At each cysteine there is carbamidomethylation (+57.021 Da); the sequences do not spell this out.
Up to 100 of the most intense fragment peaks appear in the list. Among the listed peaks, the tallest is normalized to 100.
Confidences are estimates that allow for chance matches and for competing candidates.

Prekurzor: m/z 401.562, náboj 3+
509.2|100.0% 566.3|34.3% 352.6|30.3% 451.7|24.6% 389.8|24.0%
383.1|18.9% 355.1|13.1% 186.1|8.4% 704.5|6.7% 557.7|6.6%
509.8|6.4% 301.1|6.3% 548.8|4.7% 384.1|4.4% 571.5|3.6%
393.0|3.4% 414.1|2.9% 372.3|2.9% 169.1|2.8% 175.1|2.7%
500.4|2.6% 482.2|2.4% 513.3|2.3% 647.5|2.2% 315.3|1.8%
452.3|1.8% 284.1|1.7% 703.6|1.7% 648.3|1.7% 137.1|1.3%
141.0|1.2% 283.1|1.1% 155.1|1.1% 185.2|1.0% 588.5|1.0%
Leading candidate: ANDVVGEQVK(+8)K(+8)
Certainty: 99%
Mods: a heavy SILAC label on K10 and a heavy SILAC label on K11 | Chemical formula: C38[13C]12H87N11[15N]4O18 | Share of listed intensity explained: 73% | Backbone bonds with an ion: 5 of 10 | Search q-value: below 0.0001 | Source protein: Triosephosphate isomerase (tpiA, A6QF83) | Location: 141-151 | Protein's organism: Staphylococcus aureus | Precursor neutral mass: 1201.664 Da
Fragment assignments:
509.2,y9^2
566.3,y10^2
352.6,y6^2
451.7,y8^2
383.1,b4-NH3
186.1,b2
704.5,y6
301.1,b3
384.1,b4-NH3+i
169.1,b2-NH3
482.2,b5-NH3
647.5,y5

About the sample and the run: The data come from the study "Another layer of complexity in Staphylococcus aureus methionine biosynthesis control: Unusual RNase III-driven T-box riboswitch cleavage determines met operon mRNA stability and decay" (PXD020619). The origin of the sample is Staphylococcus aureus subsp. aureus str. Newman. Conditions of this sample: strain: Newman; material: cells; medium: chemically defined medium without methionine; treatment: methionine addition after methionine deprivation; dose: 10 mM methionine. The digestion used trypsin. Low-resolution MS/MS; allow 0.5 m/z on fragment masses.